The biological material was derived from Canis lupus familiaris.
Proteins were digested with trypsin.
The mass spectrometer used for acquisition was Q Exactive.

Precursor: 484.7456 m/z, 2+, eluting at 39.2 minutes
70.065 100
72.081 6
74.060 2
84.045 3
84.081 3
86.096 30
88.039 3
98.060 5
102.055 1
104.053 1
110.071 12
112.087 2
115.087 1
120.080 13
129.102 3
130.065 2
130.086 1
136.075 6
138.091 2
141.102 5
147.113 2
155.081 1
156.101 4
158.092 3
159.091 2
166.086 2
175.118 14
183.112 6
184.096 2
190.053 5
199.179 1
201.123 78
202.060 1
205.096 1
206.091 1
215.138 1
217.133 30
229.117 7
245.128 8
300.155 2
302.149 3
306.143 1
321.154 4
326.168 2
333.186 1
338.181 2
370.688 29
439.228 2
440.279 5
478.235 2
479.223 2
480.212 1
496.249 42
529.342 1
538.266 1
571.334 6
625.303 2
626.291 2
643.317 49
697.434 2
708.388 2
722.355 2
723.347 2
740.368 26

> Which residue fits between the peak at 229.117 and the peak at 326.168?
The spacing of 97.051 matches proline (P), whose residue mass is 97.053.

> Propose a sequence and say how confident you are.
#1 DLPFGTYR (prob. 0.99)

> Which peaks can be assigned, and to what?
70.065 (immonium P) | 201.123 (a2+) | 643.317 (y5+) | 496.249 (y4+) | 217.133 (int. PF-CO) | 86.096 (immonium L/I) | 370.688 (y6++) | 740.368 (y6+) | 175.118 (y1+) | 120.080 (immonium F) | 245.128 (int. PF) | 229.117 (b2+) | 136.075 (immonium Y) | 321.154 (y2-NH3+) | 158.092 (y1-NH3+) | 302.149 (int. PFG) | 88.039 (a1+) | 723.347 (y6-NH3+) | 439.228 (y3+) | 74.060 (immonium T) | 338.181 (y2+) | 478.235 (y4-H2O+) | 626.291 (y5-NH3+) | 722.355 (y6-H2O+) | 326.168 (b3+) | 479.223 (y4-NH3+) | 112.087 (immonium R-NH3) | 625.303 (y5-H2O+) | 205.096 (int. FG) | 306.143 (int. FGT)

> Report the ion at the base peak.
m/z 70.065 is immonium P: the immonium ion of proline.

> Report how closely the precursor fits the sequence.
The m/z calculates to 484.7454, so the error is +0.3 ppm.

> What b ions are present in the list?
b2 and b3.

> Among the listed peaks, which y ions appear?
y1, y2, y3, y4, y5 and y6.